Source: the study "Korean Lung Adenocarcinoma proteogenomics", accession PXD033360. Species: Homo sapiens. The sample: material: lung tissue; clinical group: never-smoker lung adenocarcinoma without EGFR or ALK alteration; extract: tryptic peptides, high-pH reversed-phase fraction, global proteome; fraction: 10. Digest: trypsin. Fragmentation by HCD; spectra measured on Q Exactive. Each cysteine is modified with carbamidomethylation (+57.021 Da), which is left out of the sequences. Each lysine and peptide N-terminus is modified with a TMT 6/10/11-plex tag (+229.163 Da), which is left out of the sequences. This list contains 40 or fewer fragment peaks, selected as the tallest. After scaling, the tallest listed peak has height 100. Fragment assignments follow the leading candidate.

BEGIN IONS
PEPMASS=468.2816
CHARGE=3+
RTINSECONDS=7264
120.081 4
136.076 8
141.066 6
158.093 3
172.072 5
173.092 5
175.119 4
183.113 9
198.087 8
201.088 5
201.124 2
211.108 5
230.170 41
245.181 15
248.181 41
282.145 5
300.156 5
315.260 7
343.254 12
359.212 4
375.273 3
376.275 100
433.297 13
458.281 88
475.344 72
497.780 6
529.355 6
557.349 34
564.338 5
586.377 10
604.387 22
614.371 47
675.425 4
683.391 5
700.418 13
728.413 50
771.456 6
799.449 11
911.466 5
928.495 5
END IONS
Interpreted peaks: {"376.275": "y1 +K", "475.344": "y2 +V", "604.387": "y3 +E", "675.425": "y4 +A", "343.254": "b1 +L", "458.281": "b2 +D", "557.349": "b3 +V", "614.371": "b4 +G", "728.413": "b5 +N", "799.449": "b6 +A", "928.495": "b7 +E", "586.377": "y3-H2O", "771.456": "y5-H2O", "911.466": "b7-NH3", "315.260": "a1", "529.355": "a3", "700.418": "a5", "172.072": "GN internal", "173.092": "AE-CO internal", "201.088": "AE internal", "282.145": "AEV-H2O internal", "300.156": "AEV internal", "230.170": "cleaved tag"}
Candidate: LDVGNAEVK
Confidence: 0.99
Modified residues: only the fixed ones; Calculated mass: 1401.8233 Da; Mass error: -0.3 ppm; Matched intensity: 80%; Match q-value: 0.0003; From protein: B-cell receptor-associated protein 31 (BCAP31, P51572); Protein's organism: Homo sapiens; Precursor neutral mass: 1401.823 Da; Order not shown by the fragments: none